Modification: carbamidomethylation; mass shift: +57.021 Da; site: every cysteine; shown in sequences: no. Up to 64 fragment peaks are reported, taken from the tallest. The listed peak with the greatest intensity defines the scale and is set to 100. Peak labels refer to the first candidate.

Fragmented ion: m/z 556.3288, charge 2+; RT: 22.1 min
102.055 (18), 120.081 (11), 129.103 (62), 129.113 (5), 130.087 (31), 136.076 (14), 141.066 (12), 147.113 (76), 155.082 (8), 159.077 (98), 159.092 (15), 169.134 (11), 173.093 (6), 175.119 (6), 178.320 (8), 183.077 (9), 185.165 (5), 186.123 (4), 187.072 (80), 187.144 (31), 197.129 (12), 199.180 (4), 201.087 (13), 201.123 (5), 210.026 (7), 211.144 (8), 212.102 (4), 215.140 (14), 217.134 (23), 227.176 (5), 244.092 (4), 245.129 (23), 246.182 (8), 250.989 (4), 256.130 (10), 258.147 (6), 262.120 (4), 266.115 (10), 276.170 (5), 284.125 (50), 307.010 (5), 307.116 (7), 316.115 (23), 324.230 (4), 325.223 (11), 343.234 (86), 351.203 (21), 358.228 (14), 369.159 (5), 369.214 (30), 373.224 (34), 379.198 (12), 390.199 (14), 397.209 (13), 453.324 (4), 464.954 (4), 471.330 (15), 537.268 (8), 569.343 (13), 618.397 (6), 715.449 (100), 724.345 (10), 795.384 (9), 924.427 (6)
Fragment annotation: [(147.113, "y1 +K"), (246.182, "y2 +V"), (343.234, "y3 +P"), (471.330, "y4 +K"), (618.397, "y5 +F"), (715.449, "y6 +P"), (358.228, "y6^2"), (183.077, "b2 +[-17.0265]-QA"), (284.125, "b3 +T"), (397.209, "b4 +L"), (129.103, "y1-H2O"), (130.087, "y1-NH3"), (325.223, "y3-H2O"), (266.115, "b3-H2O"), (379.198, "b4-H2O"), (155.082, "a2"), (256.130, "a3"), (369.214, "a4"), (373.224, "int(PFK)"), (569.343, "int(PFKPV)"), (120.081, "immonium F")]
Call: [-17.0265]-QATLPFKPVK (99%)
Mods: cyclisation to pyroglutamate on the N-terminus | Calculated monoisotopic mass: 1110.6437 Da | Error: -0.6 ppm | Intensity explained: 52% | Taxon: Xenopus laevis | Measured neutral mass: 1110.643 Da

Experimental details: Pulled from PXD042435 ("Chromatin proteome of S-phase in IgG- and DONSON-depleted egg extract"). This one is from Xenopus laevis. Sample details: material: egg extract replicating chromatin; fraction: band 04. The protein sample was treated with trypsin for digestion. The instrument was Orbitrap Fusion Lumos.